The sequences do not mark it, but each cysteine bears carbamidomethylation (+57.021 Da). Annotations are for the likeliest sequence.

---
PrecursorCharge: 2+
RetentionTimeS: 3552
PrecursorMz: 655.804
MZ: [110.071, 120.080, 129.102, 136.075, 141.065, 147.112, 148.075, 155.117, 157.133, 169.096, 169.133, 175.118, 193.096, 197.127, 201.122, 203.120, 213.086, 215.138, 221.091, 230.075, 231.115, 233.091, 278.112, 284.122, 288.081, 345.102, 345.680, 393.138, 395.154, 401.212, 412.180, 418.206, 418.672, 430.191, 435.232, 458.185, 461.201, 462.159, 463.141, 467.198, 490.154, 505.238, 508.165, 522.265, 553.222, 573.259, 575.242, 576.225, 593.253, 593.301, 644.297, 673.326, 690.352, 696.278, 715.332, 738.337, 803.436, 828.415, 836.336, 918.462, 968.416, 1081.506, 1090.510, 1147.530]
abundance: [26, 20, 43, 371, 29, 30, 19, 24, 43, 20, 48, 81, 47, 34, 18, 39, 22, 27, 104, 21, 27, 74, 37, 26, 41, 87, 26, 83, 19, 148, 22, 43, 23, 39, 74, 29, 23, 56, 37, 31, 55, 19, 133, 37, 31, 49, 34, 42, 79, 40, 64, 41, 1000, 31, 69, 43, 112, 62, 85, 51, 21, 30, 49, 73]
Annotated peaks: 175.118 is y1 +R, 435.232 is y3 +PY, 522.265 is y4 +S, 593.301 is y5 +A, 690.352 is y6 +P, 345.680 is y6 2+, 803.436 is y7 +I, 918.462 is y8 +D, 1090.510 is y10 +GD, 1147.530 is y11 +G, 221.091 is b2 +YG, 278.112 is b3 +G, 393.138 is b4 +D, 508.165 is b5 +D, 418.206 is y3-NH3, 505.238 is y4-NH3, 673.326 is y6-NH3, 490.154 is b5-H2O, 193.096 is a2, 169.096 is int(PA), 230.075 is int(GGD), 288.081 is int(GDD), 345.102 is int(GGDD), 136.075 is imm Y
Rank 1: YGGDDIPASPYR [very strong]
PTMs: none
Elemental formula: C58H83N15O20
Calculated mass: 1309.5939 Da
Share of listed intensity explained: 62%
Source protein: Filamin B (FLNB, A0A671XTP3)
Location: 1600-1611
Organism: Sparus aurata

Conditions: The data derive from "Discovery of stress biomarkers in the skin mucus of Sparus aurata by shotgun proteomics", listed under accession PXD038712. The sample under study is from Sparus aurata. Conditions of this sample: material: skin mucus; treatment: hypoxia. The proteins were cleaved with trypsin. The instrument was Q Exactive.